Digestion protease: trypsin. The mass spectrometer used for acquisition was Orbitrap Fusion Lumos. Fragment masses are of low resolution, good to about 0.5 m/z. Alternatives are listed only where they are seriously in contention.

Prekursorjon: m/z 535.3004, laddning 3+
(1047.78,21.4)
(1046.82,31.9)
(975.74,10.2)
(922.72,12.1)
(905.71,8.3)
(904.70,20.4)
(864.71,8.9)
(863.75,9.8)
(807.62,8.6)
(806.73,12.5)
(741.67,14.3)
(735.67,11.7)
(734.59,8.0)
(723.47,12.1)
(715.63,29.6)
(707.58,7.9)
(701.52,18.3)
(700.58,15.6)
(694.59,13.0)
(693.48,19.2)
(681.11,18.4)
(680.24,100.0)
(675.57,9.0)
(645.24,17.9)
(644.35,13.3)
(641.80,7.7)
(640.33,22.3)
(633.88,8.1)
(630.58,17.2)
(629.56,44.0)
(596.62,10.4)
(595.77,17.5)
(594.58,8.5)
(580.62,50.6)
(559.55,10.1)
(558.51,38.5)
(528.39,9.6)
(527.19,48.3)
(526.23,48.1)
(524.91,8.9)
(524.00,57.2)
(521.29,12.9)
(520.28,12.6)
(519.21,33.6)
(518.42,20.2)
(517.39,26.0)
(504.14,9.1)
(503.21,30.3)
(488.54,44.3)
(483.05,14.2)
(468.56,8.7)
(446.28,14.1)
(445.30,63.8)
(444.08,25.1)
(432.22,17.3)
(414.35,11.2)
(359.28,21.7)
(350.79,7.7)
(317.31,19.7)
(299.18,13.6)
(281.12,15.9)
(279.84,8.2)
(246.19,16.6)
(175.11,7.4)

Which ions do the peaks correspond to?
* 175.11 = y1 +R
* 246.19 = y2 +A
* 317.31 = y3 +A
* 445.30 = y4 +Q
* 558.51 = y5 +L
* 279.84 = y5 2+
* 629.56 = y6 +A
* 700.58 = y7 +A
* 350.79 = y7 2+
* 863.75 = y8 +Y
* 483.05 = y9 2+ +T
* 414.35 = b5
* 527.19 = b6 +I
* 640.33 = b7 +L
* 741.67 = b8 +T
* 904.70 = b9 +Y
* 975.74 = b10 +A
* 488.54 = b10 2+
* 1046.82 = b11 +A
* 524.00 = b11 2+
* 580.62 = b12 2+ +L
* 644.35 = b13 2+ +Q
* 680.24 = b14 2+ +A
* 715.63 = b15 2+ +A
* 444.08 = b9-H2O 2+
* 446.28 = y4 M+1
* 528.39 = b6 M+1
* 559.55 = y5 M+1
* 630.58 = y6 M+1
* 905.71 = b9 M+1
* 1047.78 = b11 M+1

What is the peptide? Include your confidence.
  AGADVILTYAALQAAR	0.99

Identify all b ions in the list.
b5, b6, b7, b8, b9, b10, b11, b12, b13, b14 and b15.